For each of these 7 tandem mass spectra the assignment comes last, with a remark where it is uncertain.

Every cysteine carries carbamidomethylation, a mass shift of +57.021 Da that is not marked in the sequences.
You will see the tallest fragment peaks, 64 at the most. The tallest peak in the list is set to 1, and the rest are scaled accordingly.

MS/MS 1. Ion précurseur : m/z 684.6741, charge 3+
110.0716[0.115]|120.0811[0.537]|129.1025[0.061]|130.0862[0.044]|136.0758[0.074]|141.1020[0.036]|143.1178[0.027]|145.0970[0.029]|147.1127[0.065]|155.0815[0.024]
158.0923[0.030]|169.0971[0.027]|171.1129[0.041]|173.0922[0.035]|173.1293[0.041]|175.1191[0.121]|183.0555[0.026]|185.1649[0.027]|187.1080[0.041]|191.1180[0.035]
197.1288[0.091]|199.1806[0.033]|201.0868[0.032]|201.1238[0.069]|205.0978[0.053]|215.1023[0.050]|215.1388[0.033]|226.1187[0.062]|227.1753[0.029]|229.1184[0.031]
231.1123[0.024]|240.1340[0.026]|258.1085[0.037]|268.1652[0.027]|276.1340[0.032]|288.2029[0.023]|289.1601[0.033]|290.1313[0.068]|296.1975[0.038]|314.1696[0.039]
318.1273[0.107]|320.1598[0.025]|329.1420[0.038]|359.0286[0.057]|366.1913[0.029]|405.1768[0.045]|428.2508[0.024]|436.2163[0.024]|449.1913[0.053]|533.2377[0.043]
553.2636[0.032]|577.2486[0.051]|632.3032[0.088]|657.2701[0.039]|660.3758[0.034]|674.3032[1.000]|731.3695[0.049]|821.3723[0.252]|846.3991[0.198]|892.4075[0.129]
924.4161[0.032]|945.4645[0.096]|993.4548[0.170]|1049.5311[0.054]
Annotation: y1 (175.1191), y2 (289.1601), y3 (449.1913), y4 (577.2486), y5 (674.3032), y6 (821.3723), y7 (892.4075), y8 (993.4548), b2 (205.0978), b3 (276.1340), b4 (405.1768), b5 (533.2377), b6 (632.3032), b7 (731.3695), b8 (846.3991), b9 (945.4645), y1-NH3 (158.0923), y5-NH3 (657.2701), y5-NH3++ (329.1420), internal-TA-CO (145.0970), internal-TA-H2O (155.0815), internal-TA (173.0922), internal-VD-CO (187.1080), internal-LT-H2O (197.1288), internal-AE (201.0868), internal-VD (215.1023), internal-LT (215.1388), internal-PQ (226.1187), internal-EQ (258.1085), internal-VVD (314.1696), internal-TAF (320.1598), imm(F) (120.0811)
First choice: FGAEQVVDVLTAFPQCNR as its M+1 isotope
Match probability: 0.99
Not ruled out: none close
Mods: only the fixed ones
Precursor neutral mass: 2051.000 Da (M+1 peak)
Stretches of unproven order: F1-G2

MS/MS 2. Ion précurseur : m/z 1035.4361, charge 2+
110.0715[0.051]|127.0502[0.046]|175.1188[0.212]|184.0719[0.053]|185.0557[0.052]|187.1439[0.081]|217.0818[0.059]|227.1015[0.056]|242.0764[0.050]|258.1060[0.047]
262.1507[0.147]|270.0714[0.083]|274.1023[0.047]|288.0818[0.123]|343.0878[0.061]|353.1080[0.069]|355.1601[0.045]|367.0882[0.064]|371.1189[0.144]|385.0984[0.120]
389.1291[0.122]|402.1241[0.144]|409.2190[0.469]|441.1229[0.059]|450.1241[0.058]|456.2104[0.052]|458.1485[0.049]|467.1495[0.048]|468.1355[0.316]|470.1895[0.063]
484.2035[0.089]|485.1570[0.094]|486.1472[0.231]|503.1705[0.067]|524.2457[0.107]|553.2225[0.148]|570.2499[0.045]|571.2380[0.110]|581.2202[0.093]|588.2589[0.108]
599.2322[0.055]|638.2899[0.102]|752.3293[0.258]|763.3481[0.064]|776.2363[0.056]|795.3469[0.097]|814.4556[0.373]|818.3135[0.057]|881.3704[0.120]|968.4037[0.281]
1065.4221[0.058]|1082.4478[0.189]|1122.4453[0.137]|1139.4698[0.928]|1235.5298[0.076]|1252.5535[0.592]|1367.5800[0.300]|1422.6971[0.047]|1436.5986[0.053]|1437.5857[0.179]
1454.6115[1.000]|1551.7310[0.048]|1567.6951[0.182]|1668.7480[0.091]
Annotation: y1 (175.1188), y2 (262.1507), y3 (409.2190), y4 (524.2457), y5 (638.2899), y6 (752.3293), y7 (881.3704), y8 (968.4037), y9 (1082.4478), y10 (1139.4698), y11 (1252.5535), y12 (1367.5800), y13 (1454.6115), y14 (1567.6951), y15 (1668.7480), b4 (402.1241), b5 (503.1705), b8 (818.3135), y9-NH3 (1065.4221), y10-NH3 (1122.4453), y11-NH3 (1235.5298), y13-H2O (1436.5986), y13-NH3 (1437.5857), b3-NH3 (270.0714), b4-NH3 (385.0984), b5-H2O (485.1570), b5-NH3 (486.1472), b6-NH3 (599.2322), internal-DT (217.0818), internal-GDT (274.1023), internal-N[+0.9840]GD (288.0818), internal-N[+0.9840]GDT (389.1291)
First choice: NN[+0.9840]GDTISDLGNSENNDFSR
Match probability: 0.98
Not ruled out: none close
Mods: deamidation on N2
From protein: Uncharacterized protein LOC118281166 (LOC118281166, A0A9R0E043)
Protein positions: 686-704
Precursor neutral mass: 2068.858 Da
Stretches of unproven order: N1-D4

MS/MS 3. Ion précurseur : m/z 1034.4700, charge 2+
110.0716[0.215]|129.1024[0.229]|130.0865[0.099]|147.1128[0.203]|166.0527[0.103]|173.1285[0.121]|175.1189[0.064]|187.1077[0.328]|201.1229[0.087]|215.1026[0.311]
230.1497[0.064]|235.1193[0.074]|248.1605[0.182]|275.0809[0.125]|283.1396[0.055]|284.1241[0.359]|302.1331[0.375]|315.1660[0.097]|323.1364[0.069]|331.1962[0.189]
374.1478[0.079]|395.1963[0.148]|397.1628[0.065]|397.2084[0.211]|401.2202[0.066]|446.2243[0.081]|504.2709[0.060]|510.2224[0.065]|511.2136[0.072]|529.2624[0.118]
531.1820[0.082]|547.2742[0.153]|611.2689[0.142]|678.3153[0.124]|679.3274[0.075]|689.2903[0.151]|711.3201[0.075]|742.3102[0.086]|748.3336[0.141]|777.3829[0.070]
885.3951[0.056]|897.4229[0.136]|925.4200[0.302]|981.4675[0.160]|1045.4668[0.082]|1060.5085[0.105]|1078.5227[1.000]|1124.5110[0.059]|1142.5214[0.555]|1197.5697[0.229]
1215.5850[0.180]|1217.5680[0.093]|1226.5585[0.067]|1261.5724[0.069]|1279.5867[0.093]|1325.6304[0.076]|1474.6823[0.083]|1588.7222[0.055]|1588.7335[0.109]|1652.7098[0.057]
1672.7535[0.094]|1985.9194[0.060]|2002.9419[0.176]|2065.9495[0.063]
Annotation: y1 (147.1128), y2 (248.1605), y3 (395.1963), y4 (510.2224), y5 (611.2689), y6 (742.3102), y9 (1045.4668), y10 (1142.5214), y11 (1279.5867), y14 (1652.7098), b2 (215.1026), b3 (302.1331), b5 (529.2624), b6 (689.2903), b8 (925.4200), b11 (1226.5585), b12 (1325.6304), b15 (1672.7535), y1-H2O (129.1024), y1-NH3 (130.0865), y2-H2O (230.1497), y3-CH4SO (331.1962), y4-CH4SO (446.2243), y5-CH4SO (547.2742), y6-CH4SO (678.3153), y7-CH4SO (777.3829), y9-CH4SO (981.4675), y10-CH4SO (1078.5227), y10-H2O (1124.5110), y11-CH4SO (1215.5850), y11-H2O (1261.5724), y13-CH4SO (1474.6823), y14-CH4SO (1588.7222), b3-H2O (284.1241), b4-H2O (397.2084), a2 (187.1077), a8 (897.4229), internal-SI-CO (173.1285), internal-SI (201.1229), internal-HP (235.1193), internal-NC (275.0809), internal-SIN (315.1660), internal-NCV (374.1478), internal-CVH (397.1628), internal-PGFV (401.2202), imm(H) (110.0716)
First choice: DVSINCVHPGFVMTDM[+15.9949]TK as its M+1 isotope
Match probability: 0.99
Not ruled out: none close
Mods: oxidation on M16
Precursor neutral mass: 2066.925 Da (M+1 peak)
Stretches of unproven order: D1-V2, G10-F11

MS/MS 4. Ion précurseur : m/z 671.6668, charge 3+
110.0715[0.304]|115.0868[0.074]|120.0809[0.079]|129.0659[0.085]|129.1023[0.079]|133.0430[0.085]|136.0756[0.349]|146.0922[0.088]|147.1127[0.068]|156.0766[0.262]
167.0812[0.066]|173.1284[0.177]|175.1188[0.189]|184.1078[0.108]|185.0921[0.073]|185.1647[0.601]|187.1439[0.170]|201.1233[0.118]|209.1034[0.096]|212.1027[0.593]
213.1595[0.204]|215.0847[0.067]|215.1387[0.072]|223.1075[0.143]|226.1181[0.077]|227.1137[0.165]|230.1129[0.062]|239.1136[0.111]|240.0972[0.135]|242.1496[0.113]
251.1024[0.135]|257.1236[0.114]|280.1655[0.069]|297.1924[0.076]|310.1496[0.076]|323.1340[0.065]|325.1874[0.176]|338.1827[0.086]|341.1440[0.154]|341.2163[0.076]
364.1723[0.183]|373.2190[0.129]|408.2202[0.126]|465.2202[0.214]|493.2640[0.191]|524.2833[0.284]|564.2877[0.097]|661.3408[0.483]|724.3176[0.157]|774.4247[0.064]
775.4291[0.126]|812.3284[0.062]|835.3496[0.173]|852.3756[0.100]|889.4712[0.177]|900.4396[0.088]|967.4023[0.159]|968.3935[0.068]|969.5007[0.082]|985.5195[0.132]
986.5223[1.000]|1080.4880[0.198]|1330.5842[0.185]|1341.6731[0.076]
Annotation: y1 (156.0766), y2 (227.1137), y3 (364.1723), y4 (465.2202), y5 (564.2877), y6 (724.3176), y7 (852.3756), y8 (967.4023), y9 (1080.4880), y11 (1330.5842), b2 (213.1595), b3 (341.2163), y2-H2O (209.1034), y7-NH3 (835.3496), a2 (185.1647), internal-THA (310.1496), internal-VTH (338.1827), imm(H) (110.0715), imm(C(cam)) (133.0430), imm(Y) (136.0756)
First choice: VLQQTISYIDQCVTHAH
Match probability: 0.99
Not ruled out: none close
Mods: only the fixed ones
Precursor neutral mass: 2011.979 Da
Stretches of unproven order: V1-L2, Q4-I6, S7-Y8

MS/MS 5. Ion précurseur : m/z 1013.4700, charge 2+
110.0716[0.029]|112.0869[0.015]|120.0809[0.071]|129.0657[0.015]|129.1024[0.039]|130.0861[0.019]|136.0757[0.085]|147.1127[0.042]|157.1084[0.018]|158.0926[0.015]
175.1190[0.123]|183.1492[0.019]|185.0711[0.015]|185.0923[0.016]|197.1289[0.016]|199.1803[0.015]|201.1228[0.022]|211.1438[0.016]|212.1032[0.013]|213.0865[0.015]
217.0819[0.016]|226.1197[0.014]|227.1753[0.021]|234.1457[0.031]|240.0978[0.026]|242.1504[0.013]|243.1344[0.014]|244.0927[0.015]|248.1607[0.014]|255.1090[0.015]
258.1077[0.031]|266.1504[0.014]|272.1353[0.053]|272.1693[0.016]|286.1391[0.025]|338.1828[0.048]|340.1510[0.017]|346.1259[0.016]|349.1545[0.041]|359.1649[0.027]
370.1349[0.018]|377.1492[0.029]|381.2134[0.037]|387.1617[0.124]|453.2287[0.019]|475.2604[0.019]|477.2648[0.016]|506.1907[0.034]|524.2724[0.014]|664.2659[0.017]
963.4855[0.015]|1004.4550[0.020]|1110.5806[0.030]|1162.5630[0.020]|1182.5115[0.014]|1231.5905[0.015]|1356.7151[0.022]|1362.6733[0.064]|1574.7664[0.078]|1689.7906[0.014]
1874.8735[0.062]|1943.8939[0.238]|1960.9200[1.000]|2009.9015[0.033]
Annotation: y1 (175.1190), y9 (1162.5630), y11 (1362.6733), b2 (272.1353), b3 (387.1617), b10 (1182.5115), y1-H2O (157.1084), y1-NH3 (158.0926), y13-CH4SO (1574.7664), y14-CH4SO (1689.7906), b2-NH3 (255.1090), b3-NH3 (370.1349), b11-CH4SO (1231.5905), a3 (359.1649), p-NH3++ (1004.4550), imm(R-NH3) (112.0869), imm(F) (120.0809), imm(Y) (136.0757)
First choice: RDDM[+15.9949]ESLGYVLMYFNR as its M+1 isotope
Match probability: 0.70
Not ruled out: none close
Precursor neutral mass: 2024.925 Da (M+1 peak)

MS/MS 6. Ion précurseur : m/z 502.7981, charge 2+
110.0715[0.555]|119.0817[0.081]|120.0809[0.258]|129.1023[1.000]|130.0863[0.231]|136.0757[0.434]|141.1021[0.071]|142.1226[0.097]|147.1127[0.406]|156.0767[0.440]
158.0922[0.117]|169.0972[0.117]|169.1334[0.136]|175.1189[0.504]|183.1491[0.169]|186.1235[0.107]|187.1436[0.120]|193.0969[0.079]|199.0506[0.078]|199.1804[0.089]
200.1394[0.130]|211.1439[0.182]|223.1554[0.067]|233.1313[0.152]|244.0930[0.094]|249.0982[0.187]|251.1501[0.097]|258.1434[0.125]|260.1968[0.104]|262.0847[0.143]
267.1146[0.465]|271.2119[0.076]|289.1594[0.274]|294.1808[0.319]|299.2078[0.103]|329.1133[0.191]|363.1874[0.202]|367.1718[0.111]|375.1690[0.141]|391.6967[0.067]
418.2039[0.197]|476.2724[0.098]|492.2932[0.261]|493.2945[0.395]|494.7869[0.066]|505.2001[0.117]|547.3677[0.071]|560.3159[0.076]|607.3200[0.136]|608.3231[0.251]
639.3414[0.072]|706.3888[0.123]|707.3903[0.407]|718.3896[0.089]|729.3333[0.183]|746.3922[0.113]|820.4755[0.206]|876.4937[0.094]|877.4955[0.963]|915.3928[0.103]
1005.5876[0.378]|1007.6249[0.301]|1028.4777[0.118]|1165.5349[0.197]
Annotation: y1 (175.1189), y4 (492.2932), y5 (607.3200), y6 (706.3888), y8 (876.4937), b2 (186.1235), b3 (299.2078), y1-NH3 (158.0922), b2-NH3 (169.0972), a3 (271.2119), imm(F) (120.0809)
First choice: KGIVDAFVR
Match probability: 0.90
Not ruled out: none close
Mods: none
Precursor neutral mass: 1003.582 Da
Stretches of unproven order: A6-V8

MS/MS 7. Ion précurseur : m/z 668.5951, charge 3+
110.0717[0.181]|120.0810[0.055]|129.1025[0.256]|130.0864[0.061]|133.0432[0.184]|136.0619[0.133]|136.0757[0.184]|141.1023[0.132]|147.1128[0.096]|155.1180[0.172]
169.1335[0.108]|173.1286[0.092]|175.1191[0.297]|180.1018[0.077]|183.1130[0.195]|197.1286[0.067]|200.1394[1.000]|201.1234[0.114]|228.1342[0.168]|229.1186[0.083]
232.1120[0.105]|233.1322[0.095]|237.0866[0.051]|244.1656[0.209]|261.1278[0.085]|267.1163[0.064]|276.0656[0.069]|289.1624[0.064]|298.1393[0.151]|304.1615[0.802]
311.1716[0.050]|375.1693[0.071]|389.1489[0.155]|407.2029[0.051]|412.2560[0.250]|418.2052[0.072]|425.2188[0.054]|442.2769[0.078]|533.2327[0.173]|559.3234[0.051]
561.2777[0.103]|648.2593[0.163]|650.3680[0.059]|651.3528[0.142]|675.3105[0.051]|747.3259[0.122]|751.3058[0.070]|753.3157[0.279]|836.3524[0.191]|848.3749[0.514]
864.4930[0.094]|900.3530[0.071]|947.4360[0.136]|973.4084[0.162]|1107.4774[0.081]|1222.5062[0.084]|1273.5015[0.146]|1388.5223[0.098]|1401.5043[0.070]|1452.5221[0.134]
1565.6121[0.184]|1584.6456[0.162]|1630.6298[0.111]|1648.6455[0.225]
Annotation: y1 (175.1191), y2 (304.1615), y4 (533.2327), y4++ (267.1163), y6 (753.3157), y11 (1401.5043), b2 (228.1342), b3 (375.1693), b3-CH4SO (311.1716), a2 (200.1394), internal-LDC (389.1489), imm(H) (110.0717), imm(C(cam)) (133.0432), imm(Y) (136.0757)
First choice: NIM[+15.9949]LDCGMHM[+31.9898]GYNDER
Match probability: 0.15
Not ruled out: NIM[+15.9949]LDCGM[+31.9898]HMGYNDER - 0.15; NIMLDCGM[+31.9898]HM[+15.9949]GYNDER - 0.05
Same sequence; the site is what is uncertain.
Precursor neutral mass: 2002.763 Da

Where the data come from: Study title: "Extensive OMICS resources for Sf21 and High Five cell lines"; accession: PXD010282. Organisms in this study: Spodoptera frugiperda and Trichoplusia ni. Protease for the digest: trypsin. Charge deconvolution was applied to those fragments whose charge was readable.